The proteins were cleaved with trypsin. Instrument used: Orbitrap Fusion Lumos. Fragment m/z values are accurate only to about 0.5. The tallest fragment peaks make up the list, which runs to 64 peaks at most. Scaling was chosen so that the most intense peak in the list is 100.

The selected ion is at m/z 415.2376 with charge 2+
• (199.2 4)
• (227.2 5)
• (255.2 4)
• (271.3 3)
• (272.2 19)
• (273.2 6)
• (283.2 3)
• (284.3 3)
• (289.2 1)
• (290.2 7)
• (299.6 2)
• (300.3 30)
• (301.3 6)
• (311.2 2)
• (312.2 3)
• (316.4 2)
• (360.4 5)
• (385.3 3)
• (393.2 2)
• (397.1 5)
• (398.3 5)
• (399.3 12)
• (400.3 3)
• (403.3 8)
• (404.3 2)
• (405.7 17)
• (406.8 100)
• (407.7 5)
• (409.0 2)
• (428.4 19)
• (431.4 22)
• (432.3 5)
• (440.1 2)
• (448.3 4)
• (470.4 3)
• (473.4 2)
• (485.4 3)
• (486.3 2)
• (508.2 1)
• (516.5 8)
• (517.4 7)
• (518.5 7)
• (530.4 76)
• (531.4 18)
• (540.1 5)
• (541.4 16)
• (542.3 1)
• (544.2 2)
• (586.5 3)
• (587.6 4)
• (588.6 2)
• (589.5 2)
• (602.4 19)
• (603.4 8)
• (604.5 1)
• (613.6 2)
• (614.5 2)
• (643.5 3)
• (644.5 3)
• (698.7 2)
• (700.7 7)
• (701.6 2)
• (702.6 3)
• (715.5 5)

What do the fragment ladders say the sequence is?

For precursor m/z 415.2376 and charge 2+: neutral mass 828.461 Da.

Stepping through the y ions from the C-terminus, beginning from water plus a proton (19.018):
y? 360.4: +341.4 = a stretch that the mass alone does not identify
y? 431.4: +71.0 = A
y? 530.4: +99.0 = V
y? 643.5: +113.1 = L/I
Interval from the last y ion to the full peptide (MH+): 186.0 = W

The b-ion series, read from the N-terminus, with a start of 1.007 (one proton):
b2 300.3: +299.3 = a gap that may be L/I + W (this step gives no order)
b3 399.3: +99.0 = V
b4 470.4: +71.1 = A
b5 541.4: +71.0 = A
Subtract the last b ion from the whole peptide (MH+, less water): 270.1 = a gap that may be N + R (this step gives no order)

Together the steps give WLVAA<gap 270.1>, with each open stretch written as its mass. Mass does not tell L from I, so L stands for either.

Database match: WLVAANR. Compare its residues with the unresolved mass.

NR accounts for the 270.1 gap (calc. 270.144).
Its calculated mass is 828.461 Da, and the precursor gives 828.461.

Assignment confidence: confident
Ion assignments:
- 272.2: a2 or y2-NH3
- 300.3: b2
- 360.4: y3
- 399.3: b3
- 400.3: b3 13C
- 431.4: y4
- 432.3: y4 13C
- 470.4: b4
- 530.4: y5
- 531.4: y5 13C
- 541.4: b5
- 542.3: b5 13C
- 643.5: y6